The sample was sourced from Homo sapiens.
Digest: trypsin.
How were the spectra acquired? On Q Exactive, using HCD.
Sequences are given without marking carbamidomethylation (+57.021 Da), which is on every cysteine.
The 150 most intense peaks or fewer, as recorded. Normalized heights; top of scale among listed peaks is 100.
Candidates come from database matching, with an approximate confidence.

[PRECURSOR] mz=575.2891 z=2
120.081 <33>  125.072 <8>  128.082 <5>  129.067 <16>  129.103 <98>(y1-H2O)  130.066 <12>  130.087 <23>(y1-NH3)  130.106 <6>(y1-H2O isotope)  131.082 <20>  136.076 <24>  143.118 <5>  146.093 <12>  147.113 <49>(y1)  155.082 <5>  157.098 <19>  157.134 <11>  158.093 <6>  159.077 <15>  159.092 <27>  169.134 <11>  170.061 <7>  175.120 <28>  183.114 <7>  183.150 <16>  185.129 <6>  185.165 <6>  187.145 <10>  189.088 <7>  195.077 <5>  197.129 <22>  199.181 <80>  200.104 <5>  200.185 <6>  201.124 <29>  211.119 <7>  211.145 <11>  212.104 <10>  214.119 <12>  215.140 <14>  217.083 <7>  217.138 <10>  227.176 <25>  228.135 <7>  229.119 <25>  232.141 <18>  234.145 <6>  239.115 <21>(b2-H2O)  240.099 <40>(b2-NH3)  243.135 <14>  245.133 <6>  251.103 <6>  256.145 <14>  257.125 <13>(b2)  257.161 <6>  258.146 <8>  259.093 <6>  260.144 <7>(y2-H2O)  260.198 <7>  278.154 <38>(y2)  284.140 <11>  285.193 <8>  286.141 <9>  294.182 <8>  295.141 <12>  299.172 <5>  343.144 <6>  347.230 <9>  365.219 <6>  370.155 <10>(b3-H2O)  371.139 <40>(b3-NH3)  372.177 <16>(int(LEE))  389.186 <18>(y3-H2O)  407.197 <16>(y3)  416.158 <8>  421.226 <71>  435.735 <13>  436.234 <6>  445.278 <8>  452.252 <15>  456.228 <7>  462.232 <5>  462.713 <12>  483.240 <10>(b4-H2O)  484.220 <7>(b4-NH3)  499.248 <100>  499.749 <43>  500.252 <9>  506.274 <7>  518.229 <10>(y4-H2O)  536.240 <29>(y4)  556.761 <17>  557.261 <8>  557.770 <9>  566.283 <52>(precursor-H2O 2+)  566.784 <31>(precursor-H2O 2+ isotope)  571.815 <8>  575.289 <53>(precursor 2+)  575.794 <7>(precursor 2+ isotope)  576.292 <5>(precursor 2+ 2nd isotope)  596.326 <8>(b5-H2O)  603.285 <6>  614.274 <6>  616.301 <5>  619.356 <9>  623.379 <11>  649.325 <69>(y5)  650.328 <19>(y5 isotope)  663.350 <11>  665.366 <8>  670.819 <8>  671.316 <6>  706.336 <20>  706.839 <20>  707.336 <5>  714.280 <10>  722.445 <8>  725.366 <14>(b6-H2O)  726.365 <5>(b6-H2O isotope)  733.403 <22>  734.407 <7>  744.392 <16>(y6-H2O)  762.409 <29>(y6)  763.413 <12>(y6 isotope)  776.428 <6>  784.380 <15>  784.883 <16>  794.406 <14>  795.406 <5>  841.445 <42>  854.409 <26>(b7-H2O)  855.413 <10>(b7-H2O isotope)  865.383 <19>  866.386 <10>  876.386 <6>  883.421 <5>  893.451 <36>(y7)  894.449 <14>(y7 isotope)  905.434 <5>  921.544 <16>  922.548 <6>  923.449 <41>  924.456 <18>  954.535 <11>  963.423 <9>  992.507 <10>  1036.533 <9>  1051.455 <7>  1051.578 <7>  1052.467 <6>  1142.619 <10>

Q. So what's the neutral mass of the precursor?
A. That works out to 1148.564 Da: (m/z − 1.00728) × 2.

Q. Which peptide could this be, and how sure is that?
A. QQMILEEMK, 0.99

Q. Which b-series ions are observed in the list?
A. b2.

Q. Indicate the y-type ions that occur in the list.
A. y1, y2, y3, y4, y5, y6 and y7.

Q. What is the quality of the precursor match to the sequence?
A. +5.8 ppm, based on a calculated m/z of 575.2858.